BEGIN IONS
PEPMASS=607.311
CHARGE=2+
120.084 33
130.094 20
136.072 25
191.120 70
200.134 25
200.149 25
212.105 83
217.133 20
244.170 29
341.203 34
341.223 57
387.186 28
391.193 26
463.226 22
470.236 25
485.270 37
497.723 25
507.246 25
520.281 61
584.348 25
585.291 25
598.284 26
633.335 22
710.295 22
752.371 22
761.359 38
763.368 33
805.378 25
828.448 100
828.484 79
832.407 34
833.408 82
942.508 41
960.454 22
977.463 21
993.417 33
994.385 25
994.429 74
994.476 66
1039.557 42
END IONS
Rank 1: SSPNPFVGSPPK
Reliability: high, 99%
Modified residues: none
Share of listed intensity explained: 26%
Bonds covered: 7 of 11
From protein: Disabled homolog 2 (DAB2, P98082)
Measured neutral mass: 1212.607 Da
Residues the ladder does not order: P5-F6, G8-S9, P11-K12
Fragment ions:
ion	m/z
y2	244.17
y3	341.22
y5	485.27
y10++	520.28
y6	584.35
y8	828.45
y9	942.51
y10	1039.56

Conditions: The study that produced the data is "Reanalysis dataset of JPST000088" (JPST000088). Species sampled: Homo sapiens. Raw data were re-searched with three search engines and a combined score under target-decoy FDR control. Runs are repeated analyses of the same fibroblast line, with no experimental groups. Proteins were proteolysed with trypsin. Acquired on TripleTOF 5600.